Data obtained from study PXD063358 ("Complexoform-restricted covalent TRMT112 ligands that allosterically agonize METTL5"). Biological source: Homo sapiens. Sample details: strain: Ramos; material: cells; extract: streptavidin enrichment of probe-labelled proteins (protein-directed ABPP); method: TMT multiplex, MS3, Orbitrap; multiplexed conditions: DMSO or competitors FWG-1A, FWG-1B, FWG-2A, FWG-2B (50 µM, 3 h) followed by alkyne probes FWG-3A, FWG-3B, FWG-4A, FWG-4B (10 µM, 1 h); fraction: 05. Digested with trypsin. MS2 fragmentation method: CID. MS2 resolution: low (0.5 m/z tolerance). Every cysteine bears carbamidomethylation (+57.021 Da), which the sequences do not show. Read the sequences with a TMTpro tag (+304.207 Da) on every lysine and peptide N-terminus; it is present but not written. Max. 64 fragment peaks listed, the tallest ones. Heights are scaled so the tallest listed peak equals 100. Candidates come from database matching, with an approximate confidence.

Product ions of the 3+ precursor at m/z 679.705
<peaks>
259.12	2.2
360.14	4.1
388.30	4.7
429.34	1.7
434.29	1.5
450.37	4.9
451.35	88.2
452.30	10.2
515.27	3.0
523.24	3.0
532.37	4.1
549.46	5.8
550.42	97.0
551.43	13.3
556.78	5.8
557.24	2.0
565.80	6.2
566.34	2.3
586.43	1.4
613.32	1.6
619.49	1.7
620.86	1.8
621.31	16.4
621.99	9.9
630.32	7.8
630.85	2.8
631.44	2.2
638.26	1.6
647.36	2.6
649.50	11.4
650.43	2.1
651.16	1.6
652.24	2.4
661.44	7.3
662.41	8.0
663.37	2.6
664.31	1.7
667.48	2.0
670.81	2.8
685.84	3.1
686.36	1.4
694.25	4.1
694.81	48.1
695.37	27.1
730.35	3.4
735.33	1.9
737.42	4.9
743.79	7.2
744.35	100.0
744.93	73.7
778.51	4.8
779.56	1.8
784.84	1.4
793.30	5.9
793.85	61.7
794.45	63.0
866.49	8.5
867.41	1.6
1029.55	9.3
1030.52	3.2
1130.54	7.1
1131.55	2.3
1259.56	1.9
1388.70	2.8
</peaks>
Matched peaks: y1 +K 451.35, y2 +V 550.42, y3 +V 649.50, y4 +Q[Deamidated] 778.51, b4 737.42, b5 +E 866.49, b6 +Y 1029.55, b6 2+ 515.27, b7 +T 1130.54, b7 2+ 565.80, b8 +E 1259.56, b8 2+ 630.32, b9 +Q[Deamidated] 1388.70, b9 2+ 694.81, b10 2+ +V 744.35, b11 2+ +V 793.85, y2-H2O 532.37, b7-H2O 2+ 556.78, b9-H2O 2+ 685.84, b8-H2O 2+ or b3-NH3 621.31, y1 M+1 452.30, y2 M+1 551.43, y3 M+1 650.43, y4 M+1 779.56, b5 M+1 867.41, b6 M+1 1030.52, b7 M+1 1131.55
Peptide candidates:
1) EGFVEYTEQ[Deamidated]VVK 0.99
Modified residues: deamidation on Q9 | Formula: C81[13C]14H147N15[15N]4O29 | Bond coverage: 8 of 11 | Measured neutral mass: 2036.093 Da | Order not shown by the fragments: E1-V4